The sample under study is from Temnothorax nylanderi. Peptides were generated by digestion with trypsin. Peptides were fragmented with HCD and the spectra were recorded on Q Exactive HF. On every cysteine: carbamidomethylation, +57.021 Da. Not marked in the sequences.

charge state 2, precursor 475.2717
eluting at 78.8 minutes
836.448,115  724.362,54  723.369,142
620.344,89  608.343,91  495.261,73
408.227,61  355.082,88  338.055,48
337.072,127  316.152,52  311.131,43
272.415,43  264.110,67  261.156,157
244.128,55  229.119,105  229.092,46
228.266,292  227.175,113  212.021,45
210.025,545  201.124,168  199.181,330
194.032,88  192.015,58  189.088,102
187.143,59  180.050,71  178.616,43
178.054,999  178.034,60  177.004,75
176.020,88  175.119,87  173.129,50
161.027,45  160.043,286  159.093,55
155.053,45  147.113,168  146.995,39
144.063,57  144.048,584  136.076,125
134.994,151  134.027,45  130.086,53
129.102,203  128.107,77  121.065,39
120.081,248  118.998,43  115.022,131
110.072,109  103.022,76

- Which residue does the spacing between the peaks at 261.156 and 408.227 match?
  Difference 147.071, in line with phenylalanine (F) (residue mass 147.068).

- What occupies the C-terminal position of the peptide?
  K, lysine.

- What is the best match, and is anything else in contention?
  ILDLSFNK (prob. 0.99)

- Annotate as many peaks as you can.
  m/z 120.081: Imm-F
m/z 129.102: y1-18
m/z 130.086: y1-17
m/z 147.113: y1
m/z 199.181: a2
m/z 227.175: b2
m/z 244.128: y2-17
m/z 261.156: y2
m/z 316.152: internal DLS
m/z 408.227: y3
m/z 495.261: y4
m/z 608.343: y5
m/z 723.369: y6
m/z 836.448: y7

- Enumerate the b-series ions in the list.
  b2.